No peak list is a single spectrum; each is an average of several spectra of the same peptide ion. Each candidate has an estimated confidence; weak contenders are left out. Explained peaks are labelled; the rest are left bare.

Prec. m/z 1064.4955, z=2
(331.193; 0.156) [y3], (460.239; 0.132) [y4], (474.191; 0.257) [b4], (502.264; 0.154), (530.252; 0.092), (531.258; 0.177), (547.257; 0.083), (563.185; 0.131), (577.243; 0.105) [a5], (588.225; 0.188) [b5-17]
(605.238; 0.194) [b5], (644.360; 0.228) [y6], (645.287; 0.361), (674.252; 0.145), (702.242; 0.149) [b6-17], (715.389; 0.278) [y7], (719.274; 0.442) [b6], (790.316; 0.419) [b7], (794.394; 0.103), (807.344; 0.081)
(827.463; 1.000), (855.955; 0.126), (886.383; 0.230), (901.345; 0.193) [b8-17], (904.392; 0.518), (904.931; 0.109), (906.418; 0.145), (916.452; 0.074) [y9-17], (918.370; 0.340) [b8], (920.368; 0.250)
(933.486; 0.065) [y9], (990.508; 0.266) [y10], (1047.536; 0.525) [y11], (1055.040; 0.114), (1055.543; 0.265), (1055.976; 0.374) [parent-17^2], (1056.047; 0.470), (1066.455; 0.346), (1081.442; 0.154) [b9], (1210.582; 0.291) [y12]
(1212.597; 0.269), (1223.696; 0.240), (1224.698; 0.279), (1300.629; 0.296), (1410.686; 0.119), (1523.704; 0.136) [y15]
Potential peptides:
* NIMDMNAQYGGFAAAIESPK - 99%
Elemental formula: C92H142N24O30S2
Monoisotopic mass: 2126.9765 Da
Residues whose order the peaks leave open: N1-D4, F12-A13, A15-I16, S18-K20

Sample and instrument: The sample analysed here came from Zea mays. Precursor fragmentation: CID.